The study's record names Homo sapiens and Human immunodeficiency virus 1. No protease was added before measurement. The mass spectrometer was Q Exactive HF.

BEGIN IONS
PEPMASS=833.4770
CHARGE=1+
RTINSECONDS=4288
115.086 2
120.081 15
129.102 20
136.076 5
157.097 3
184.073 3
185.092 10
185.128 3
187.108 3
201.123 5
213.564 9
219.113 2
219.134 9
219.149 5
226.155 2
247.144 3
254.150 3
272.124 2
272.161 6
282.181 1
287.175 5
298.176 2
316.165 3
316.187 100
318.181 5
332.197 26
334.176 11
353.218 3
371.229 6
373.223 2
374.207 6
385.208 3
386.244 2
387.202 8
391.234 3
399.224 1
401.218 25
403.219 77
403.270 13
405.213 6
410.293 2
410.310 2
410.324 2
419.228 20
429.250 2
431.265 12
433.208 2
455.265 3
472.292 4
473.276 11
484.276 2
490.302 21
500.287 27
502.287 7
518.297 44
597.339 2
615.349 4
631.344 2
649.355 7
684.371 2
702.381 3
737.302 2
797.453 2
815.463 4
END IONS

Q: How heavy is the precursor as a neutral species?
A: Evaluating 1 × (m/z − 1.00728) gives 832.470 Da.

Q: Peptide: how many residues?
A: Length: 8 residues.

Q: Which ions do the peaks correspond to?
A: [(316.187, "y3"), (403.219, "y4"), (518.297, "b5"), (500.287, "b5-H2O"), (332.197, "b3"), (490.302, "a5"), (120.081, "Imm-F"), (403.270, "a4"), (431.265, "b4"), (334.176, "internal FVS"), (185.092, "internal SP"), (219.134, "y2"), (649.355, "y6"), (502.287, "y5"), (405.213, "internal AFVS"), (219.149, "internal FV-CO"), (318.181, "internal AFV"), (201.123, "y2-H2O"), (615.349, "b6"), (815.463, "precursor-H2O"), (185.128, "b2"), (702.381, "b7"), (385.208, "y4-H2O"), (316.165, "internal FVS-H2O"), (247.144, "internal FV"), (157.097, "internal SP-CO"), (187.108, "internal VS"), (298.176, "y3-H2O"), (219.113, "internal AF"), (684.371, "b7-H2O"), (272.124, "internal SPS"), (631.344, "y6-H2O"), (597.339, "b6-H2O"), (484.276, "y5-H2O")]

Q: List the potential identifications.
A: LAFVSPSL
Chance of being right: 0.99

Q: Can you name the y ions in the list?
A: y2, y3, y4, y5 and y6.